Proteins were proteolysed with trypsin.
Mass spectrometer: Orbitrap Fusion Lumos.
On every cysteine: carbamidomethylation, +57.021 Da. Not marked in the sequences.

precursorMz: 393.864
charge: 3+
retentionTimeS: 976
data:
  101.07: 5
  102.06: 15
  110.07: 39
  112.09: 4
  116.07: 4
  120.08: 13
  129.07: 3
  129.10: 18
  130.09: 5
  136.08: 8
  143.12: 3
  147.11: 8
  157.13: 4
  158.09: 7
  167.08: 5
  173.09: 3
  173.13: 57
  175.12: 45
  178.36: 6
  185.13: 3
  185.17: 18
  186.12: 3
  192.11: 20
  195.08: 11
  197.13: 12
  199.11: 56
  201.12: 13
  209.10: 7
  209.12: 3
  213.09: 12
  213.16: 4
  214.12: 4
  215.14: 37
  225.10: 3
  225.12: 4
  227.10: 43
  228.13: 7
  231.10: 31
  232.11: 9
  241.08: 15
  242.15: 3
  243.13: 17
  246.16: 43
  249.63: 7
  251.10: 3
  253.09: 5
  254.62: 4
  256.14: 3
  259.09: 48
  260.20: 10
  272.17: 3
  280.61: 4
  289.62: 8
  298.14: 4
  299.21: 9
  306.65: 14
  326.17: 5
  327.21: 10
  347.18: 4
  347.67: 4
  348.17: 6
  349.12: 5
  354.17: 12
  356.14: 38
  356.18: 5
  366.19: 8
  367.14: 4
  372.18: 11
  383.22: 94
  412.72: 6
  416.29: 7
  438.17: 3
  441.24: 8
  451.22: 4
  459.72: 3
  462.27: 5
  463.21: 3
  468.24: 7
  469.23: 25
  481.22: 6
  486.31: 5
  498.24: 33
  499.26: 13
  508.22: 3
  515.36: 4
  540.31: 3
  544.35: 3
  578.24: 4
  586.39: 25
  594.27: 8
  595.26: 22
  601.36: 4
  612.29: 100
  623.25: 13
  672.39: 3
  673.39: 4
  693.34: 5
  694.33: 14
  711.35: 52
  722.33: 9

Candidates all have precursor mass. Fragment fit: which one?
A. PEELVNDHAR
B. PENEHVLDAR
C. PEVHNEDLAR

A. Number of matched b and y ions: 14 for A, 3 for B and 4 for C.

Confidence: 99%
Assignments:
imm E 102.06
imm H 110.07
imm R-NH3 112.09
y1-NH3 158.09
y1 175.12
internal LV-CO 185.17
internal VN-CO 186.12
y3++ 192.11
a2 199.11
internal HA 209.10
internal LV 213.16
internal VN 214.12
internal EL-CO 215.14
internal DH-CO 225.10
internal EL-H2O 225.12
b2 227.10
internal EE-CO 231.10
internal EE-H2O 241.08
internal EL 243.13
y2 246.16
y4++ 249.63
internal DH 253.09
internal EE 259.09
y5-NH3++ 298.14
y5++ 306.65
internal LVN 327.21
y6-H2O++ 347.18
y6-NH3++ 347.67
internal EEL-H2O 354.17
b3 356.14
y6++ 356.18
y3-NH3 366.19
internal NDH 367.14
internal EEL 372.18
y3 383.22
y7++ 412.72
a4 441.24
b4-H2O 451.22
y8-H2O++ 468.24
b4 469.23
y4-NH3 481.22
y4 498.24
y5-H2O 594.27
y5-NH3 595.26
y5 612.29
y6-H2O 693.34
y6-NH3 694.33
y6 711.35